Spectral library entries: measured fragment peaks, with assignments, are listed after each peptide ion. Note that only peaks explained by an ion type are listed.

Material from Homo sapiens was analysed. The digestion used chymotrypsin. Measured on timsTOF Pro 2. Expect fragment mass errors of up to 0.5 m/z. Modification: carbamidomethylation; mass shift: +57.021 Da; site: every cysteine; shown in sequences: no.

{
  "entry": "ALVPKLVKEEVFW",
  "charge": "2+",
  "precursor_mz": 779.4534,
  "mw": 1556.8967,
  "mass": [185.17,284.23,352.20,594.45,604.40,622.44,637.88,677.44,687.41,721.52,722.52,819.42,849.60,936.49,1049.56,1107.67,1177.65,1206.72,1274.68,1275.68],
  "h": [0.06,0.09,0.44,0.05,0.11,0.04,1.00,0.09,0.15,0.13,0.07,0.03,0.04,0.12,0.05,0.04,0.07,0.07,0.18,0.04],
  "ann": ["b2","b3","y2","a6","b6-H2O","b6","y10²⁺","b12²⁺","y11²⁺","b7","b7 13C","y6-H2O","b8","y7","y8","b10","y9","b11","y10","y10 13C"]
}
Certainty: almost certain